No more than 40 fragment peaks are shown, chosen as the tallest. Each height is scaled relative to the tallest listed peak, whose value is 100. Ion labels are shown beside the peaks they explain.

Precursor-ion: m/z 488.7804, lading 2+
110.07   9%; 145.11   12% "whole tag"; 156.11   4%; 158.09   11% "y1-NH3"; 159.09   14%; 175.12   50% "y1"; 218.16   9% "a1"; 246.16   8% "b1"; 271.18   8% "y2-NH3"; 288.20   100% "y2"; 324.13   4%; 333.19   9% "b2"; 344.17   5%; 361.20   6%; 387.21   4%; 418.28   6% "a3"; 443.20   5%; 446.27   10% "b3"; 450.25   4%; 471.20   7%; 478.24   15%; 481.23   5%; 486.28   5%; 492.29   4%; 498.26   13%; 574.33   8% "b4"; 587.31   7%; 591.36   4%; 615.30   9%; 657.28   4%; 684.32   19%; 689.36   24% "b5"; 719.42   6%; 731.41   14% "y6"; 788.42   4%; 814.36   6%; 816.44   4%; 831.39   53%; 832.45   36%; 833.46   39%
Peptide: (+144.10)-TSIQDLR, very high
Molecular formula: C38[13C]3H73N12[15N]O14
Theoretical neutral mass: 975.5471 Da
Explained intensity: 48%
Measured neutral mass: 975.546 Da
Residues the ladder does not order: none

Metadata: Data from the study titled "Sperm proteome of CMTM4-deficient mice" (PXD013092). The biological material was derived from Mus musculus. The sample: material: sperm; itraq mix: Cmtm4 knockout and wild type. Digestion of the proteins employed trypsin. The peptides were measured on Q Exactive.